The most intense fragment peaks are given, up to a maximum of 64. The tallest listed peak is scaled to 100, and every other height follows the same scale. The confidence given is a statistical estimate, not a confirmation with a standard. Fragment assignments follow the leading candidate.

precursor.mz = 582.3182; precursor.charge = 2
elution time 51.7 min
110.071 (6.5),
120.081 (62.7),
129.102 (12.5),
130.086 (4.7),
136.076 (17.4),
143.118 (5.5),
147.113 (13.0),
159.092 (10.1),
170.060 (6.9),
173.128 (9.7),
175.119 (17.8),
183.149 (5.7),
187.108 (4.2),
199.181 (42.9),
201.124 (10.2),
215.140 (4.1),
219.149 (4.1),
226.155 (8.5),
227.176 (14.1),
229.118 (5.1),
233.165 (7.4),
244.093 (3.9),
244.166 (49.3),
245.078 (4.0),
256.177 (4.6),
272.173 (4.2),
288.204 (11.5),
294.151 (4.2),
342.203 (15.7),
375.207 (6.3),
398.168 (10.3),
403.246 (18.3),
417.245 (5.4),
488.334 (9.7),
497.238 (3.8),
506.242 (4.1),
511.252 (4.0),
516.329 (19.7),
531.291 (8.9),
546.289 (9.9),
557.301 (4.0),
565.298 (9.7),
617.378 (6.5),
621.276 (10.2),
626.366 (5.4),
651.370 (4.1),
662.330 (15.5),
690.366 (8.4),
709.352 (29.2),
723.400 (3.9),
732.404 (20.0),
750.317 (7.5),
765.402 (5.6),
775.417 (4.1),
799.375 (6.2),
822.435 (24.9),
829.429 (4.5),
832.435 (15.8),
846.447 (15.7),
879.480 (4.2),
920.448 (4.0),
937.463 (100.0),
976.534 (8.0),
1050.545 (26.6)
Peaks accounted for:
| m/z | ion |
|---|---|
| 136.076 | imm(Y) |
| 175.119 | y1 |
| 199.181 | a2 |
| 227.176 | b2 |
| 288.204 | y2 |
| 342.203 | b3 |
| 417.245 | y3 |
| 546.289 | y4 |
| 709.352 | y5 |
| 822.435 | y6 |
| 937.463 | y7 |
| 1050.545 | y8 |
Proposed peptide: ILDLYEELR, 70%; else ILDIYEELR, 30%
I/L variants: identical fragment masses.
Likely co-fragmented peptide: RVFITDNFEDMMPK [z=3] - y1 147.113, y2 244.166, b2 256.177, y3 375.207, b3 403.246, b4 516.329, b5 617.378, y5 621.276, b6 732.404, y6 750.317, b7 846.447

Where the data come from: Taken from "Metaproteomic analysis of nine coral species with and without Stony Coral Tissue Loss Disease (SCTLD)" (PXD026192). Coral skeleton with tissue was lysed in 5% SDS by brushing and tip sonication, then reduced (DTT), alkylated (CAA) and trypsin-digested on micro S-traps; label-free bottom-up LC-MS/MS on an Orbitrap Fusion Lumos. Enzymatic digestion was performed using trypsin. Spectra from Orbitrap Fusion Lumos.